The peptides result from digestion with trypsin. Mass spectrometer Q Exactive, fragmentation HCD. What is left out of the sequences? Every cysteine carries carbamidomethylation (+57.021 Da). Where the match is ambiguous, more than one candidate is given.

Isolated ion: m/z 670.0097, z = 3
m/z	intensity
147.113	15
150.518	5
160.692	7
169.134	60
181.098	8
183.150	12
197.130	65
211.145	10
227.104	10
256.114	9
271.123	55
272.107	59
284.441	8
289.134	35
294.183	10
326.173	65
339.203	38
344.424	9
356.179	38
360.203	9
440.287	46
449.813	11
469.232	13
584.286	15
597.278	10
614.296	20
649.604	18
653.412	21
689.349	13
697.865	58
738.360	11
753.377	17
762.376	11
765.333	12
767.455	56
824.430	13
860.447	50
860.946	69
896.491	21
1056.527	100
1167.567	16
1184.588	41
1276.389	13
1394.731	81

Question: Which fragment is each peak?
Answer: 147.113 is y1, 169.134 is int PV-CO, 183.150 is int PL-CO, 197.130 is int PV, 211.145 is int PL, 227.104 is int EP, 271.123 is b2-H2O, 272.107 is b2-NH3, 289.134 is b2, 294.183 is int PPV, 326.173 is int PVE, 339.203 is int PLQ, 356.179 is b6^2+, 440.287 is y4, 584.286 is y10-NH3^2+, 597.278 is b5-NH3, 614.296 is b5, 653.412 is y6, 689.349 is y12-NH3^2+, 697.865 is y12^2+, 753.377 is y13-H2O^2+, 762.376 is y13^2+, 767.455 is y7, 824.430 is b7, 860.447 is y15^2+, 860.946 is y15^2+ 13C, 896.491 is y8, 1056.527 is y9, 1167.567 is y10-NH3, 1184.588 is y10, 1394.731 is y12

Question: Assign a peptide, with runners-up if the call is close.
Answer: CKPVEPLQCENGRPPVK
Confidence in the match: firm, 99%

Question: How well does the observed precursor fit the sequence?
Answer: Since the calculated m/z is 670.0083, the error works out to +2.1 ppm.

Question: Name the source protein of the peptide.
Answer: Intestinal mucin-like protein (LOC106591145, A0ABM3CIE7), residues 279 to 295; number of other genes with the same peptide: 2.

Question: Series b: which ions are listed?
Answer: b2, b5, b6 and b7.

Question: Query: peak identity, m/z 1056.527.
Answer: m/z 1056.527 = y9; the last 9 residues (CENGRPPVK), charge 1+.